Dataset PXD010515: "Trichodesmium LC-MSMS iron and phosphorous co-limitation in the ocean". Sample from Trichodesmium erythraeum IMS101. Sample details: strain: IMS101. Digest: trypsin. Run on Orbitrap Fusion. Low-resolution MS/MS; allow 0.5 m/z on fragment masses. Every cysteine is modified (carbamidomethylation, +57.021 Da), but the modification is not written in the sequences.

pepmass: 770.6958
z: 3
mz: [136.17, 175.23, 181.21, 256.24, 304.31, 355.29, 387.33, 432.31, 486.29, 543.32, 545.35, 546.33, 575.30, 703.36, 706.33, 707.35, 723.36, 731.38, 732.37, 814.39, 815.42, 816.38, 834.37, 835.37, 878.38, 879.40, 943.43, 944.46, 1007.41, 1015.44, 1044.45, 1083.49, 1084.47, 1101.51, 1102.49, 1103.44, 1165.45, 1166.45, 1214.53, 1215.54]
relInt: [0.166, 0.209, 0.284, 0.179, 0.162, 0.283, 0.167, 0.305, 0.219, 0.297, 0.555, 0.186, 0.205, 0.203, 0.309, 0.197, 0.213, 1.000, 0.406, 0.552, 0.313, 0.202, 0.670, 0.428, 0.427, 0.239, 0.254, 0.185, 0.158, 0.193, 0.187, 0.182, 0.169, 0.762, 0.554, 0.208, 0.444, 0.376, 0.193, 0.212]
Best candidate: MPSAVGYQPTLGTEM[Oxidation]GELQER, probability 0.99
Mods: oxidation on M15
Mass error: -0.5 ppm
Intensity explained: 56%
Backbone bonds with an ion: 13 of 20
Species: Trichodesmium erythraeum
Explained peaks: Y immonium (136.17), y1 (175.23), y2 (304.31), b4 (387.33), y3 (432.31), b5 (486.29), b6 (543.32), y4 (545.35), y4 13C (546.33), b7 (706.33), y6 (731.38), y6 13C (732.37), b8 (834.37), b8 13C (835.37), y7 (878.38), y7 13C (879.40), y8 (1007.41), b10-NH3 (1015.44), y10 (1165.45), y10 13C (1166.45)